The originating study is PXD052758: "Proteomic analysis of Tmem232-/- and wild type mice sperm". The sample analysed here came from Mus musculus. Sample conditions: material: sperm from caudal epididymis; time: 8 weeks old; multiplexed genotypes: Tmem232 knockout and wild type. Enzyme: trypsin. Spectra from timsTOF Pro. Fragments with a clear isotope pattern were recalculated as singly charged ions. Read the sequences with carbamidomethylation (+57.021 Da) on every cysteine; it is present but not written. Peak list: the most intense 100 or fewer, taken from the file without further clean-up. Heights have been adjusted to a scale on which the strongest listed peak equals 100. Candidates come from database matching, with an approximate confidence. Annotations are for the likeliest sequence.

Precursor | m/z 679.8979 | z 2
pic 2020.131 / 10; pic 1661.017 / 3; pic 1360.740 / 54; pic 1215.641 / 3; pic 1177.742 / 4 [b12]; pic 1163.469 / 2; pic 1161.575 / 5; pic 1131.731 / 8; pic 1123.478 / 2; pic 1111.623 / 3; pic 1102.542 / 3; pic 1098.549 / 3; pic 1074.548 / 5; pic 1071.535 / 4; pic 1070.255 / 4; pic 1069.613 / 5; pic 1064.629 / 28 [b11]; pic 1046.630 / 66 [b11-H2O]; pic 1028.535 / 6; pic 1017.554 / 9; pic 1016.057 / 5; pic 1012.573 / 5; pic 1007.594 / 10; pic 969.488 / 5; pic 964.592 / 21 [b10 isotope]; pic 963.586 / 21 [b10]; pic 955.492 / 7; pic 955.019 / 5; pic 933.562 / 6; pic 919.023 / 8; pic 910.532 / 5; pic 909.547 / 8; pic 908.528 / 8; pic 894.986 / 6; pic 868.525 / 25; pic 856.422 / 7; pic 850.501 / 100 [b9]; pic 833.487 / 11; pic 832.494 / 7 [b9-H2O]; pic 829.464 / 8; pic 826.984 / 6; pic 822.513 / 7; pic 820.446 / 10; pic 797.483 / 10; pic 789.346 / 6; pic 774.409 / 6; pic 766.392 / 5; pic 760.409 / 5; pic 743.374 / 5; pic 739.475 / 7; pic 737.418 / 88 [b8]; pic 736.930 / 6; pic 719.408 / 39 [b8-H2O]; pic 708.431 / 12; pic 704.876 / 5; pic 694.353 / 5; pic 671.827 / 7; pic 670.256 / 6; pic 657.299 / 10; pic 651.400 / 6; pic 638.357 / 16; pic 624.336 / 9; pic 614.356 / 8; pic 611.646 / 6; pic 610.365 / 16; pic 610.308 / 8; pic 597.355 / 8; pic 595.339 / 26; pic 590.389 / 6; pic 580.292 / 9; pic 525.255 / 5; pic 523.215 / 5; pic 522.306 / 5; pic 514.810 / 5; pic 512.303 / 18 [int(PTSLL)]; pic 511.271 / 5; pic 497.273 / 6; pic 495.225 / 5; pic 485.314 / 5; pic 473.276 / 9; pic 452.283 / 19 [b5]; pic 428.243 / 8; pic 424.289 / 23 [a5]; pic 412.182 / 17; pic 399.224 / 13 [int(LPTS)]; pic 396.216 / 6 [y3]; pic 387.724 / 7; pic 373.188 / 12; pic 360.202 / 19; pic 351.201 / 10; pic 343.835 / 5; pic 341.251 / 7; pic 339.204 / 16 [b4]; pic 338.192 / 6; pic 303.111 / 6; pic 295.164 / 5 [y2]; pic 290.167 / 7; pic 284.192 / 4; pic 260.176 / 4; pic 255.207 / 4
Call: LPAGLPTSLLTLY - 99%
PTMs: none; Molecular formula: C65H107N13O18; Monoisotopic mass: 1357.7857 Da; Precursor error: -3.3 ppm; Share of listed intensity explained: 42%; Source protein: Lumican (Lum, P51885); Residues: 199-211; Organism: Mus musculus; Observed mass: 1357.781 Da; Order taken from the database: L1-G4, P6-S8